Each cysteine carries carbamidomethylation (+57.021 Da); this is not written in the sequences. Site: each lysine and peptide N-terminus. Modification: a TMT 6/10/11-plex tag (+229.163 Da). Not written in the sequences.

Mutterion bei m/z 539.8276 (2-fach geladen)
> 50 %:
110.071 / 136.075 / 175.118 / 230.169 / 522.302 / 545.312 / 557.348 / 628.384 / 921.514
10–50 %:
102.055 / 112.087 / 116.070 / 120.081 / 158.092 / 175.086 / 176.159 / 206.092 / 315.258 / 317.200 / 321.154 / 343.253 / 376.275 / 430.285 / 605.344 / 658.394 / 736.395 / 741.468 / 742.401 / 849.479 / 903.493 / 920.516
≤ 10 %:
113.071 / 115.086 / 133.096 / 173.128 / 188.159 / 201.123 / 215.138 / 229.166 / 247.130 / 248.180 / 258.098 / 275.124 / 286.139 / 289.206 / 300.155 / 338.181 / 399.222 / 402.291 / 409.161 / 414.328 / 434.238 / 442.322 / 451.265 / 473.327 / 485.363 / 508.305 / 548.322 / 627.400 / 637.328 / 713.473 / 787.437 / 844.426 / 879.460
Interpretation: IVDALYR (very strong, 99%)
Elemental formula: C47[13C]4H84N11[15N]O13
Theoretical neutral mass: 1077.6385 Da
Mass error: +2.0 ppm
Protein match: EF-hand domain-containing protein (NEMVEDRAFT_v1g115225, A7SEC3)
Protein positions: 124-130
Ion assignments:
| m/z | ion |
|---|---|
| 112.087 | Imm-R-NH3 |
| 136.075 | Imm-Y |
| 158.092 | y1-NH3 |
| 175.118 | y1 |
| 230.169 | tag ion |
| 286.139 | VDA internal |
| 300.155 | DAL internal |
| 315.258 | a1 |
| 321.154 | y2-NH3 |
| 338.181 | y2 |
| 343.253 | b1 |
| 399.222 | VDAL internal |
| 414.328 | a2 |
| 434.238 | y3-NH3 |
| 442.322 | b2 |
| 451.265 | y3 |
| 522.302 | y4 |
| 557.348 | b3 |
| 628.384 | b4 |
| 637.328 | y5 |
| 713.473 | a5 |
| 736.395 | y6 |
| 741.468 | b5 |

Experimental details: Derived from Nematostella vectensis. Sample details: material: decellularized mesoglea (extracellular matrix). Enzyme: trypsin. Data were collected on Q Exactive.